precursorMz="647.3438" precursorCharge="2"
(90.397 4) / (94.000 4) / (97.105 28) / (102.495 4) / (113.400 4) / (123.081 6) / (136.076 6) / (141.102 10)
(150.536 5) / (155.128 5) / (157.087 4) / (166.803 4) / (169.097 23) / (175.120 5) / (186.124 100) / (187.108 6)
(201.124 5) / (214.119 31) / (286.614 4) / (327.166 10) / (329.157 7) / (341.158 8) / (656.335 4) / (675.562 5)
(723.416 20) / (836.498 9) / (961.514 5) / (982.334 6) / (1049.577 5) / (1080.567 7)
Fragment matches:
ion	m/z
y1	155.13
a2	186.12
b2	214.12
internal PTQ	327.17
y6	723.42
y7	836.50
y9	1080.57
Suggested sequence: NVEDLPTQLEK(+8) (favoured)

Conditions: Proteins were subjected to digestion with trypsin. Tandem mass spectra were obtained on Q Exactive Plus by means of HCD fragmentation.